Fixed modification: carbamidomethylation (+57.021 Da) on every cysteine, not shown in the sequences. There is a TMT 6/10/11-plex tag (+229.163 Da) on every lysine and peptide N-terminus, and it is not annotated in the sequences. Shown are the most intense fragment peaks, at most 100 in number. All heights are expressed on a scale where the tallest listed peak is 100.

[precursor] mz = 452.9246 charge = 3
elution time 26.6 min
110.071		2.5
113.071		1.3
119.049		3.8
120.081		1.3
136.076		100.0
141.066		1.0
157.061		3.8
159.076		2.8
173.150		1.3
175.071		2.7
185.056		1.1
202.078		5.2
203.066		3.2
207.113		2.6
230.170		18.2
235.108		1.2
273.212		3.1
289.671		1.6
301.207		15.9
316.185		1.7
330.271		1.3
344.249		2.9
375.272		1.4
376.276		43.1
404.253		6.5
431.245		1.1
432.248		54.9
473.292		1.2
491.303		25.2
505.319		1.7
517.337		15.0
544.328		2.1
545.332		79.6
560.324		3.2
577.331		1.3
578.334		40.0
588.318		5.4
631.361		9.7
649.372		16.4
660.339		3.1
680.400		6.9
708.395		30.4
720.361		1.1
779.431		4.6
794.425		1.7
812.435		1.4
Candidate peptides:
1) AMLYASDK (confidence 0.99)
Modifications: only the fixed ones; Chemical formula: C55[13C]8H103N11[15N]2O17S; Error: -0.4 ppm; Intensity explained: 92%; Cleavages seen: 7 of 7; Measured neutral mass: 1355.752 Da
Annotated peaks: 376.276 -> y1, 491.303 -> y2, 578.334 -> y3, 289.671 -> y3++, 649.372 -> y4, 812.435 -> y5, 301.207 -> b1, 432.248 -> b2, 545.332 -> b3, 708.395 -> b4, 779.431 -> b5, 473.292 -> y2-H2O, 560.324 -> y3-H2O, 631.361 -> y4-H2O, 316.185 -> y4-H2O++, 794.425 -> y5-H2O, 273.212 -> a1, 404.253 -> a2, 517.337 -> a3, 680.400 -> a4, 141.066 -> internal AS-H2O, 159.076 -> internal AS, 175.071 -> internal SD-CO, 185.056 -> internal SD-H2O, 203.066 -> internal SD, 207.113 -> internal YA-CO, 235.108 -> internal YA, 136.076 -> Y immonium, 230.170 -> tag ion

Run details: The sample under study is from Chryseobacterium sp. P567. The sample: strain: WX1; material: cells; time: 24 h; medium: doxycycline degradation medium. enzyme=trypsin. Instrument: Orbitrap Exploris 480, HCD.